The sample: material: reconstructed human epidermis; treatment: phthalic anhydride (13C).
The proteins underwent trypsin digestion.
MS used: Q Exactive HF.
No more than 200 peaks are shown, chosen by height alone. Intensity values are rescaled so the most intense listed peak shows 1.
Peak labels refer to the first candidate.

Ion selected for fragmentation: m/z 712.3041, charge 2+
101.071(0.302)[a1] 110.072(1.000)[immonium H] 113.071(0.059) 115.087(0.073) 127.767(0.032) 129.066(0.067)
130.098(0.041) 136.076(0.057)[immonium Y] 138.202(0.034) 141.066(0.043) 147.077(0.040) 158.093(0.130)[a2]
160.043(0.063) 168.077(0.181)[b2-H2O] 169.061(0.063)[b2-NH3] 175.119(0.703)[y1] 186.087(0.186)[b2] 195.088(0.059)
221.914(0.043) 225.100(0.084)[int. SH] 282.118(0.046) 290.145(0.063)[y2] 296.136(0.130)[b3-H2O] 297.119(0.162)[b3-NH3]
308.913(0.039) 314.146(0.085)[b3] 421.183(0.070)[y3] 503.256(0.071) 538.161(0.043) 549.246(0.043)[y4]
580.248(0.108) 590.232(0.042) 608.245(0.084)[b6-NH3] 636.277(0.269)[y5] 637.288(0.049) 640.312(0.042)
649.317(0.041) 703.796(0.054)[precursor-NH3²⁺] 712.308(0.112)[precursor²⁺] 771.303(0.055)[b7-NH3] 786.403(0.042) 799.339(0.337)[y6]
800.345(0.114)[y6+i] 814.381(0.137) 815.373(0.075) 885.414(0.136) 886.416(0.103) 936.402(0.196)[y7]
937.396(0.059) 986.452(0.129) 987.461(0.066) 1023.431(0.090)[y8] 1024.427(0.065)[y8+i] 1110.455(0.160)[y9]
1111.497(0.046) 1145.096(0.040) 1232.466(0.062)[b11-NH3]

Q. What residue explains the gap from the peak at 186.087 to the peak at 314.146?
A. Difference 128.059, in line with glutamine (Q) (residue mass 128.059).

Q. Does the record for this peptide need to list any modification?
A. None to report.

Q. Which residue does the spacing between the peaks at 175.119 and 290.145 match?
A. The gap is 115.026, which matches aspartate (D), residue mass 115.027.

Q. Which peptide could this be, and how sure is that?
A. QGQSSHYSQMDR
Assignment confidence: secure, 99%

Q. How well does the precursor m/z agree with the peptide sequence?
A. The deviation from the calculated m/z of 712.3046 is -0.7 ppm.

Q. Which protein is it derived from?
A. Repetin (RPTN, Q6XPR3), residues 409 to 420.

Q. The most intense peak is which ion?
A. m/z 110.072 is due to immonium H, that is, the immonium ion of histidine.